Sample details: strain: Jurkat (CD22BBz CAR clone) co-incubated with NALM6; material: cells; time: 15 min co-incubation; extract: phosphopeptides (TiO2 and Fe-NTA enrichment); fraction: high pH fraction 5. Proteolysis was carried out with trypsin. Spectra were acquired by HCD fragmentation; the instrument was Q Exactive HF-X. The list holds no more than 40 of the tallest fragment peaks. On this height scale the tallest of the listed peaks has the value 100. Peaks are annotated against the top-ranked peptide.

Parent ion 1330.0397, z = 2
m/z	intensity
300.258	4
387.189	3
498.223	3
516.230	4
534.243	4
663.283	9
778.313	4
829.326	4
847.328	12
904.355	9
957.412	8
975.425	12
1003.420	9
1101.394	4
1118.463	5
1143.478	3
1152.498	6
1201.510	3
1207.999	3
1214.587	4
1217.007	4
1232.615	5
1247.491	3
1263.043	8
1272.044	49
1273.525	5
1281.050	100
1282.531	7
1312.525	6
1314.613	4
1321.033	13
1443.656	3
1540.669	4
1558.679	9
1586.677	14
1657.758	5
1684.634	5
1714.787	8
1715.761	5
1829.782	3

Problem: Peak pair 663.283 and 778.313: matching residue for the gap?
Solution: Gap of 115.030 observed, consistent with residue mass 115.027 for aspartate (D).

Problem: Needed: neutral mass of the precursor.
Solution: 2658.065 Da, from (m/z − 1.00728) × 2.

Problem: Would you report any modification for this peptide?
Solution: Yes; phosphorylation on S16.

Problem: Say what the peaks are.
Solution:
387.189 b3
498.223 b4-H2O
516.230 b4
534.243 y4
663.283 y5
778.313 y6
829.326 b7-H2O
847.328 b7
904.355 y8-H3PO4
957.412 b8-H2O
975.425 b8
1003.420 y9-H3PO4
1101.394 y9
1118.463 y10-H3PO4
1143.478 b20-H3PO4^2
1201.510 b10
1207.999 b21-H3PO4^2
1247.491 y11-H3PO4
1281.050 parent-H3PO4^2
1314.613 b11
1321.033 parent-H2O^2
1443.656 b12
1540.669 b13-H2O
1558.679 b13
1586.677 y14-H3PO4
1657.758 b14
1684.634 y14
1714.787 b15
1829.782 y16-H3PO4

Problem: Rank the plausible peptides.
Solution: EEKESEDKPEIEDVGS[Phospho]DEEEEK, 0.99